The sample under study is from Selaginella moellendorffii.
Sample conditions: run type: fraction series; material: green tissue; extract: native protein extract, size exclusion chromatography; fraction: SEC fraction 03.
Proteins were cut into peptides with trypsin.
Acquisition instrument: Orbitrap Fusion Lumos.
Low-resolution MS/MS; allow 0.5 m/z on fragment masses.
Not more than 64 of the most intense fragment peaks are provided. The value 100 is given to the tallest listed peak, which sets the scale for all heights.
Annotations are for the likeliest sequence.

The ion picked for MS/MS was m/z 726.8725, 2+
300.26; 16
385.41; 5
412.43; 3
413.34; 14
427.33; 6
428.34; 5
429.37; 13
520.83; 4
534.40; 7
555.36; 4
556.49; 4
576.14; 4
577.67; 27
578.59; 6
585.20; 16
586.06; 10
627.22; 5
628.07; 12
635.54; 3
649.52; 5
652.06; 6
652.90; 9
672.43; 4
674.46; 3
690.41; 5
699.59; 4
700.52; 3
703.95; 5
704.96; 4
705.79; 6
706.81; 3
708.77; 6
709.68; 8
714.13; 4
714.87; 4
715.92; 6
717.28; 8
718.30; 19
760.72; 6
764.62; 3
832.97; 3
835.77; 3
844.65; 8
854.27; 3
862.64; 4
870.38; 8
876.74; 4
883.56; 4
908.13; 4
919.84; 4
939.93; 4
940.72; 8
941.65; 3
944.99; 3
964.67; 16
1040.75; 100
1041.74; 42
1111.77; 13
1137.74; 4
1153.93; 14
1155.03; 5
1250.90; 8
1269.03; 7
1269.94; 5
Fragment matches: b_3 at 300.26, a_4 at 385.41, b_4 at 413.34, y_6 at 534.40, y_11(2+) at 577.67, precursor-H2O(2+) at 718.30, y_8 at 844.65, b_8 at 919.84, y_10 at 1040.75, y_10 iso1 at 1041.74, y_11 at 1153.93, y_11 iso1 at 1155.03, y_12-H2O at 1250.90
Putative peptide: ALDLPVYFGDAGSK, strong
Mods: none; Theoretical neutral mass: 1451.7296 Da; Precursor error: +0.6 ppm; Matched intensity: 48%; Bond coverage: 4 of 13; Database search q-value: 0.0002; Measured neutral mass: 1451.730 Da